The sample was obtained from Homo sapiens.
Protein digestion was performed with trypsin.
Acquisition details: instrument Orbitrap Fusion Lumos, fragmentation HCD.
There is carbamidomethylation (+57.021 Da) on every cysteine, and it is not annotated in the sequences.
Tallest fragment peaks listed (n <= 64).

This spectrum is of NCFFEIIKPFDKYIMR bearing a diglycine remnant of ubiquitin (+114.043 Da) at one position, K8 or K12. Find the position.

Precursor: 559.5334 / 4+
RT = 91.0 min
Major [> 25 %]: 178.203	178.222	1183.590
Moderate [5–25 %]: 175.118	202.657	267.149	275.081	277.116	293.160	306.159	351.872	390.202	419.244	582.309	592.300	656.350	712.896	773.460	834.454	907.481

K12 fits y8^2+ at 592.300 and y8 at 1183.590; the alternative, K8, fails to. K12 bears the modification, and the peptide is NCFFEIIKPFDK(gg)YIMR.

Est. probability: 0.99
Matched peaks: 1183.590 = y8 | 419.244 = y3 | 582.309 = y4 | 712.896 = y10^2+ | 592.300 = y8^2+ | 275.081 = b2 | 306.159 = y2 | 656.350 = y9^2+ | 277.116 = internal FE | 907.481 = y13^2+ | 390.202 = internal FEI | 175.118 = y1